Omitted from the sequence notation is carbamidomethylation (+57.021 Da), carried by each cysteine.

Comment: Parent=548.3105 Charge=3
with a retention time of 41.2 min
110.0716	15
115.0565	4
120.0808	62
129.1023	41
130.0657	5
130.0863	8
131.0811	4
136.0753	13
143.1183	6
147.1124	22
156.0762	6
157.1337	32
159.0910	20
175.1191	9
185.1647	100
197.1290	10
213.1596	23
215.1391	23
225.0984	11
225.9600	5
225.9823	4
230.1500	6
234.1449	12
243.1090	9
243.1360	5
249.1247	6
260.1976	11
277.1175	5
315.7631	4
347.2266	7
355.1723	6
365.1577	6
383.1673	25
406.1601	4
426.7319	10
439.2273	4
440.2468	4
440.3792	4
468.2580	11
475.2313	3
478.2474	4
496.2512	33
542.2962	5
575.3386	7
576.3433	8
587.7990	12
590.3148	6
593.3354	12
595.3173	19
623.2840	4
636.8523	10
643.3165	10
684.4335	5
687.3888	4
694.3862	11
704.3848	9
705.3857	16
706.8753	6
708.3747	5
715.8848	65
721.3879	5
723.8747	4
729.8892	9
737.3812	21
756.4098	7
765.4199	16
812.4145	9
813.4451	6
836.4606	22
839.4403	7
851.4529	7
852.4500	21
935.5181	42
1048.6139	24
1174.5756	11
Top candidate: LVSASHIVVFNSELK (confidence 99%)
Modified residues: none | Calculated monoisotopic mass: 1641.9090 Da | Mass error: +0.4 ppm | Share of listed intensity explained: 60% | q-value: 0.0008 | Neutral mass: 1641.910 Da | Specificity: one end was not made by the enzyme | Order not shown by the fragments: S3-A4, N11-E13
Peak labels: 147.1124 [y1], 260.1976 [y2], 590.3148 [y5], 737.3812 [y6], 836.4606 [y7], 935.5181 [y8], 468.2580 [y8^2], 1048.6139 [y9], 593.3354 [y10^2], 636.8523 [y11^2], 715.8848 [y13^2], 765.4199 [y14^2], 213.1596 [b2], 595.3173 [b6], 129.1023 [y1-H2O], 130.0863 [y1-NH3], 706.8753 [y13-H2O^2], 756.4098 [y14-H2O^2], 440.2468 [b5-H2O], 185.1647 [a2], 215.1391 [internal EL-CO], 225.0984 [internal SH], 243.1360 [internal EL], 383.1673 [internal SASH], 110.0716 [imm(H)], 120.0808 [imm(F)]

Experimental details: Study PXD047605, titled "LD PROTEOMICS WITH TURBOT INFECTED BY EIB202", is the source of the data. The material is from Scophthalmus maximus. The sample: material: liver lipid droplets; time: 48 hours post-injection; treatment: PBS injection (control). Cleavage enzyme: trypsin. Instrument: Q Exactive HF; fragmentation: HCD.